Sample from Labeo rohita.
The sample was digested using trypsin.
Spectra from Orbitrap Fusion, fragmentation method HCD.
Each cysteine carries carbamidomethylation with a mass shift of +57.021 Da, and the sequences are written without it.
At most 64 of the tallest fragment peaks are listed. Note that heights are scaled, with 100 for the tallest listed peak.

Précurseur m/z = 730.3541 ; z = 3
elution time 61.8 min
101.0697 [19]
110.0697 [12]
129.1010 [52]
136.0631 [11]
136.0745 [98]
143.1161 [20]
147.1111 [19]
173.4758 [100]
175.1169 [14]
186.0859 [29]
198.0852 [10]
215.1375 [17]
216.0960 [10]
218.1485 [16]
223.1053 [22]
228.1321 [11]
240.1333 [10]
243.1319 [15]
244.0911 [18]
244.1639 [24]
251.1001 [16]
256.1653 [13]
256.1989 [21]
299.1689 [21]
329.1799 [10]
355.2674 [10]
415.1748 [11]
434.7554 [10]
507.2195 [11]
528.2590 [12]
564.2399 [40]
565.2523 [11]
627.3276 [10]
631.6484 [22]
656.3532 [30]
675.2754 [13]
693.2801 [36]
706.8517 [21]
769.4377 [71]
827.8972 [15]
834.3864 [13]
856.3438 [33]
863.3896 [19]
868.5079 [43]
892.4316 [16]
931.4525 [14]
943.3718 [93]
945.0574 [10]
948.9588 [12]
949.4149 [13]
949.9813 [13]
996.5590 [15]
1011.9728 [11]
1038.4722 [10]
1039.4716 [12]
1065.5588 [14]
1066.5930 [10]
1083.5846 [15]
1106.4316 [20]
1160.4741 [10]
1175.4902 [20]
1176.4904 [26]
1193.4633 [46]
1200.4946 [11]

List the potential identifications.
KIIGDELVQSYSYEGCEAK (confident, 99%)

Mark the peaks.
101.0697: immonium Q
129.1010: y1-H2O
136.0745: immonium Y
147.1111: y1
198.0852: internal-QS-H2O
215.1375: internal-EL-CO
216.0960: internal-QS
218.1485: y2
223.1053: internal-SY-CO
228.1321: internal-VQ
243.1319: internal-EL
251.1001: internal-SY
329.1799: y3-H2O
355.2674: b3
415.1748: internal-IGDE
434.7554: b8²⁺
507.2195: y4
564.2399: y5
656.3532: b6
675.2754: y6-H2O
693.2801: y6
769.4377: b7
856.3438: y7
868.5079: b8
943.3718: y8
996.5590: b9
1083.5846: b10
1106.4316: y9
1193.4633: y10

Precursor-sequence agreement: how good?
The error is +2.1 ppm, given a calculated m/z of 730.3525.